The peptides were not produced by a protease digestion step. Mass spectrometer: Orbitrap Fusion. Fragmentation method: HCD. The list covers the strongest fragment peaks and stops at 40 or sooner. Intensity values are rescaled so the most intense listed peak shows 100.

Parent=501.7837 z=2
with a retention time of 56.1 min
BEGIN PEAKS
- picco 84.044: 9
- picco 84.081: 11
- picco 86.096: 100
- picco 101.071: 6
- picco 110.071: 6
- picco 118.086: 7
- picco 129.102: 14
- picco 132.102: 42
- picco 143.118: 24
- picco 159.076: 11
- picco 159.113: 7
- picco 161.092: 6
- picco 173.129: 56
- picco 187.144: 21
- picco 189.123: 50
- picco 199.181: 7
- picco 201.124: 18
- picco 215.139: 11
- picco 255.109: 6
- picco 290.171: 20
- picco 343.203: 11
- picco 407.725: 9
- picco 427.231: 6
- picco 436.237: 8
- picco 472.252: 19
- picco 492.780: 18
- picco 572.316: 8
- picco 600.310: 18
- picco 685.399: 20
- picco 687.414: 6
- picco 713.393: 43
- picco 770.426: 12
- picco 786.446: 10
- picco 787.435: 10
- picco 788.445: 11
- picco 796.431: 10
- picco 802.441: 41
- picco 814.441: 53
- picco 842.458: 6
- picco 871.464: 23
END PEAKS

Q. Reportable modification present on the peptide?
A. None to report.

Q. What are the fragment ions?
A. y1 +L at 132.102, y2 +G at 189.123, y3 +T at 290.171, y6 +RQL at 687.414, y7 +D at 802.441, b2 +SL at 201.124, b4 +DR at 472.252, b5 +Q at 600.310, b6 +L at 713.393, b7 +T at 814.441, b7^2 at 407.725, b8 +G at 871.464, b8^2 at 436.237, b7-H2O at 796.431, b8-H2O^2 at 427.231, a2 at 173.129, a5 at 572.316, a6 at 685.399, a7 at 786.446, prec-H2O^2 at 492.780, internal TG at 159.076, internal LT-CO at 187.144, internal LT at 215.139, imm(Q-NH3) at 84.044, imm(L/I) at 86.096, imm(Q) at 101.071

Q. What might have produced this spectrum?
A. SLDRQLTGL
Probability correct: 99%
Alternative assignments: -

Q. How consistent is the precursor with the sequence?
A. The m/z should be 501.7826 in theory, so the error is +2.3 ppm.